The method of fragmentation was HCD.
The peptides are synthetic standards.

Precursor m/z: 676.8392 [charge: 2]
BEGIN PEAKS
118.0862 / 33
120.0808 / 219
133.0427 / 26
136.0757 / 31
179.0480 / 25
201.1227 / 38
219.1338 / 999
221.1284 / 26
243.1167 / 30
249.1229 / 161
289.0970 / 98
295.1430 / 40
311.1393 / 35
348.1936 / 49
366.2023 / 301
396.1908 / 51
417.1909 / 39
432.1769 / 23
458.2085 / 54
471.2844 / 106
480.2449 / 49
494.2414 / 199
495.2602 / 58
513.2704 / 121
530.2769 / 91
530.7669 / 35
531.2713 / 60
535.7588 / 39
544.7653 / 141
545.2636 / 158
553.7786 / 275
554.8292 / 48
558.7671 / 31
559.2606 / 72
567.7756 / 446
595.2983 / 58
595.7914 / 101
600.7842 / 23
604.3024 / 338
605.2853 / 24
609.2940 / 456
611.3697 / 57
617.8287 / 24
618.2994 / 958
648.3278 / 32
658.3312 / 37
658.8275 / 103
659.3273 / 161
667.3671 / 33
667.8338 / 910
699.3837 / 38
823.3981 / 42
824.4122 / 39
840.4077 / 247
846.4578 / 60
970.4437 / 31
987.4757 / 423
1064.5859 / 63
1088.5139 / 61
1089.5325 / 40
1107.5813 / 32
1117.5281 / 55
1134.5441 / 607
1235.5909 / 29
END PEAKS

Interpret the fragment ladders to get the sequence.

The precursor at m/z 676.8392 with charge 2+ has a neutral mass of 1351.664 Da.

Reading from the C-terminal end, the y series starts at water plus a proton (19.018):
y1 118.0862: +99.0684 = V
y2 219.1338: +101.0476 = T
y3 366.2023: +147.0685 = F
y4 513.2704: +147.0681 = F
y6 823.3981: +310.1277 = a gap consistent with F + Y
y8 1064.5859: +241.1878 = a gap consistent with K + L/I
Last y ion to whole peptide (MH+): 288.09 = a gap consistent with C(+57.02) + Q

b series from the N-terminal end, starting value H+ (1.007):
b2 289.0970: +288.0897 = a gap consistent with C(+57.02) + Q
b3 417.1909: +128.0939 = K
b4 530.2769: +113.0860 = L/I
b6 840.4077: +310.1308 = a gap consistent with F + Y
b7 987.4757: +147.0680 = F
b8 1134.5441: +147.0684 = F
b9 1235.5909: +101.0468 = T
Step from the last b ion to MH+ less water: 99.07 = V

So far the sequence reads [288.0897]KL[310.1308]FFTV, with masses in place of the unread parts. Each L may be isoleucine.

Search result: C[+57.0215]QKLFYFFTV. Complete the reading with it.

288.0897 = C[+57.0215]Q (calculated 288.089)
310.1308 = FY (calculated 310.132)
Total: 1351.663 Da calculated, 1351.664 Da from the precursor.

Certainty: 0.99
Fragment matches: y2 (219.1338), b9++ (618.2994), parent-H2O++ (667.8338), b8 (1134.5441), b9-H2O++ (609.2940), b8++ (567.7756), b7 (987.4757), y3 (366.2023), b6 (840.4077), immonium F (120.0808), b7++ (494.2414), internal FT (249.1229), b5-H2O (659.3273), y4 (513.2704), b2 (289.0970), b4 (530.2769), b8-NH3++ (559.2606), y8 (1064.5859), y4-H2O (495.2602), internal FYF (458.2085), internal FFT (396.1908), y3-H2O (348.1936), y6 (823.3981), internal FF (295.1430), b3 (417.1909), y2-H2O (201.1227), internal FY (311.1393), y1 (118.0862), b8-H2O++ (558.7671), immonium Y (136.0757), b7-NH3 (970.4437), b9 (1235.5909), internal FT-CO (221.1284), a1 (133.0427)